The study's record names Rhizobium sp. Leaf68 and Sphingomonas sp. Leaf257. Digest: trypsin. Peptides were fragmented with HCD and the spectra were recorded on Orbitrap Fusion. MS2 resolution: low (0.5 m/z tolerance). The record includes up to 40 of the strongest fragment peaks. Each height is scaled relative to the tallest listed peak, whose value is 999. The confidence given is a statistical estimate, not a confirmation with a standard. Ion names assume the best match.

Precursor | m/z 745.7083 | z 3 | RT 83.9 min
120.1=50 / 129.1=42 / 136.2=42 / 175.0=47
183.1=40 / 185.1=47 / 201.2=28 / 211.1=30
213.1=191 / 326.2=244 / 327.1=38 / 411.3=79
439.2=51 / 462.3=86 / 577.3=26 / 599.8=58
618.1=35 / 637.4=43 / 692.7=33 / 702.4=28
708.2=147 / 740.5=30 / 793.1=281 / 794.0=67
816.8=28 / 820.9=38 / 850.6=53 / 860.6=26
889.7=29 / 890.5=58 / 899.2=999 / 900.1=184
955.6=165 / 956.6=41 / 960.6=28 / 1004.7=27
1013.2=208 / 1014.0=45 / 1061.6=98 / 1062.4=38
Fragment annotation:
m/z 120.1: immonium F
m/z 136.2: immonium Y
m/z 175.0: y1
m/z 183.1: a2
m/z 211.1: b2
m/z 326.2: b3
m/z 411.3: a4
m/z 439.2: b4
m/z 462.3: y4
m/z 577.3: y5
m/z 708.2: b7 or y19^3
m/z 793.1: y14^2
m/z 820.9: b15-H2O^2
m/z 850.6: y15^2
m/z 899.2: y16^2
m/z 955.6: y17^2
m/z 1013.2: y18^2
m/z 1061.6: y19^2
Matches:
  LPDLPDGTRVLGFNYDTGER [very high]
Formula: C98H151N27O33; Calculated mass: 2234.0968 Da; Explained intensity: 70%; Bond coverage: 9 of 19; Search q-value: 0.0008